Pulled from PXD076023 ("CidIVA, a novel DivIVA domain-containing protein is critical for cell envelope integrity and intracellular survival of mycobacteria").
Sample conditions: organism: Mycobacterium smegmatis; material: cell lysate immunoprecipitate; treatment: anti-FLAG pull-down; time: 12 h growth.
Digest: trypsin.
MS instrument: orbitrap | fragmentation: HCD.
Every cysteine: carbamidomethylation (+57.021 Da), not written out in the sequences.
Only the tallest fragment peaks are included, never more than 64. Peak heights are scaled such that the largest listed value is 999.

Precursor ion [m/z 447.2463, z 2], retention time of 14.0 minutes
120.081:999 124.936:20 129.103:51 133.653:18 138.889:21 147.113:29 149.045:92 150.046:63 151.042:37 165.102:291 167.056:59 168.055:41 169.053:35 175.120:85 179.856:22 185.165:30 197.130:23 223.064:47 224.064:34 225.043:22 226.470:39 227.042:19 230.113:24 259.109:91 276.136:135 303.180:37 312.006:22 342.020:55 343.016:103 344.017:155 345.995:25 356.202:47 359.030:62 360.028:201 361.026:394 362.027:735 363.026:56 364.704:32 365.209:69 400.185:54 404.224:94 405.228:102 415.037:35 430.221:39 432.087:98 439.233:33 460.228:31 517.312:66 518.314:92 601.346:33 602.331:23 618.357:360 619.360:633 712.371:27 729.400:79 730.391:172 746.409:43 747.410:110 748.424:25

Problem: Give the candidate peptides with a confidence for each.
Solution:
  FQTLTQR (99%)

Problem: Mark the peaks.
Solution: imm F = 120.081, y1 = 175.120, b2-NH3 = 259.109, b2 = 276.136, y2 = 303.180, y6-H2O^2 = 364.704, y3 = 404.224, y4 = 517.312, y5 = 618.357, y6-NH3 = 729.400, y6 = 746.409

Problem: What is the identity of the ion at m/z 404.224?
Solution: m/z: 404.224 | Ion: y3 | Description: the last 3 residues (TQR), charge 1+